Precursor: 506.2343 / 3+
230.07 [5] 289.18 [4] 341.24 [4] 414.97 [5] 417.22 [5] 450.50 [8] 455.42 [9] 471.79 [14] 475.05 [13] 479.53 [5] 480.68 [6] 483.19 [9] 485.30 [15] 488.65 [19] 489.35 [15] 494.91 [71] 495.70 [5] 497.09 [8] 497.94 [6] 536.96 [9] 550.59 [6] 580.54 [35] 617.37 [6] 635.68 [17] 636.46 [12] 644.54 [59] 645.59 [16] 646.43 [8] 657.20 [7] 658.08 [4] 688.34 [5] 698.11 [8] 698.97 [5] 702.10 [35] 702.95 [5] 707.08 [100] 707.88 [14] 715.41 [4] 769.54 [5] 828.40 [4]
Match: NDQSYFAFM[+15.9949]HLK (prob. 0.90)
Mods: oxidation on M9 | Formula: C69H97N17O20S | Monoisotopic mass: 1515.6816 Da | Mass error: -0.4 ppm | Bonds covered: 5 of 11 | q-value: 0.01
Peak assignments: y7^2 (455.42), y8^2 (536.96), y9^2 (580.54), y10^2 (644.54), y11^2 (702.10), b2 (230.07)

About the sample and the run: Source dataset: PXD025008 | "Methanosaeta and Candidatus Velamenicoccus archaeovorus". Recorded for this sample: run type: fraction series; organism: Methanosaeta and Candidatus Velamenicoccus archaeovorus (enrichment culture); material: cells; medium: methanogenic medium with limonene as carbon source; fraction: gel slice 10. The protease used was trypsin. Which instrument and fragmentation? LTQ Orbitrap Velos and CID. Fragments were measured at unit resolution, so match them within 0.5 m/z.